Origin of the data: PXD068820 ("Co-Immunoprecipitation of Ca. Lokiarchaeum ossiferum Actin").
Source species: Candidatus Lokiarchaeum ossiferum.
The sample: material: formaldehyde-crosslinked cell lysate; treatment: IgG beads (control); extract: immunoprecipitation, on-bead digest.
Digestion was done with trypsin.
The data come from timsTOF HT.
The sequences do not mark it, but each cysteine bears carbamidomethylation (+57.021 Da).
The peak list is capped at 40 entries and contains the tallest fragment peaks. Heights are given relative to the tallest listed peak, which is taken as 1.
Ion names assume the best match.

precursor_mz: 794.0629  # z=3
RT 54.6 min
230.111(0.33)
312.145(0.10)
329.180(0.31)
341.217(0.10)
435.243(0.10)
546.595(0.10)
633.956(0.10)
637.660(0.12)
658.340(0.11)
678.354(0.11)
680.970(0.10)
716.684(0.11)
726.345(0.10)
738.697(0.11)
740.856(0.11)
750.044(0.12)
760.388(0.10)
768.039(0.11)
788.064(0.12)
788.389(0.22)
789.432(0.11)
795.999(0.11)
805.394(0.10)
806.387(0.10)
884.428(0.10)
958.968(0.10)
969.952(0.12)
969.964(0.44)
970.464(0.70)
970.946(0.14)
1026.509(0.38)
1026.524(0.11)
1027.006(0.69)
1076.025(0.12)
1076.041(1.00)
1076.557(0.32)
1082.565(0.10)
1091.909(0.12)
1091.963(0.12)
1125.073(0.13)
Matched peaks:
m/z 230.11: b2
m/z 329.18: b3
m/z 341.22: int QVL
m/z 658.34: b6
m/z 740.86: y14^2+
m/z 788.06: p-H2O^3+
m/z 788.39: p-NH3^3+
m/z 805.39: y15^2+
m/z 969.96: y18^2+
m/z 970.46: b9-NH3
m/z 1026.51: y19^2+
m/z 1027.01: y19^2+ iso1
m/z 1076.04: y20^2+
m/z 1082.57: b10-H2O
Sequence: TQVLSELESLKPWEVHGEGGAN
Est. probability: 0.90
Mods: none
Error: -1.6 ppm
Backbone bonds with an ion: 6 of 21
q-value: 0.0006
Precursor neutral mass: 2379.167 Da